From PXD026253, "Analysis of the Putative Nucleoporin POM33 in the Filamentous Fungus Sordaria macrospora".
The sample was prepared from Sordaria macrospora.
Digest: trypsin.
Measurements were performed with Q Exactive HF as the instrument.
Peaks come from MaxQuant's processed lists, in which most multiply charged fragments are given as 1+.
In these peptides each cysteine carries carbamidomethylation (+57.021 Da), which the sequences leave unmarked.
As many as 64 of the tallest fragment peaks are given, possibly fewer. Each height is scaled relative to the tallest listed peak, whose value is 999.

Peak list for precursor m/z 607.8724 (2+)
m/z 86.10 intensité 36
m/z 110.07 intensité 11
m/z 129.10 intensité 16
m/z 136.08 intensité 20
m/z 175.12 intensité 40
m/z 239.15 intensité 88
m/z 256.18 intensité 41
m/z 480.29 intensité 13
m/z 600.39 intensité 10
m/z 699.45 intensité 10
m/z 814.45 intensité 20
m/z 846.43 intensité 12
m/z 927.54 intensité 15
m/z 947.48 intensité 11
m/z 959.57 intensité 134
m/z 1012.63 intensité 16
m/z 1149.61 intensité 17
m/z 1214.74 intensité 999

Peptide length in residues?
Residue count: 11.

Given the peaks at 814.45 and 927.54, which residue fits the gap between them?
Subtraction gives 113.09, which matches the residue mass of leucine or isoleucine (L/I) (113.08).

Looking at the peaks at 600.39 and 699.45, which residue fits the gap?
Spacing 99.06 -> valine (V), residue mass 99.07.

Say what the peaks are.
175.12: y1
600.39: y6
699.45: y7
959.57: y9
480.29: y9²⁺
256.18: b2
814.45: b8
927.54: b9
239.15: b2-NH3
1214.74: prec
86.10: immonium L/I
136.08: immonium Y

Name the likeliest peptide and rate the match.
VRPYVAGAILR (confidence 0.99)

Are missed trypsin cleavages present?
No missed cleavages.

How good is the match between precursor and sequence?
The m/z should be 607.8720 in theory, so the error is +0.6 ppm.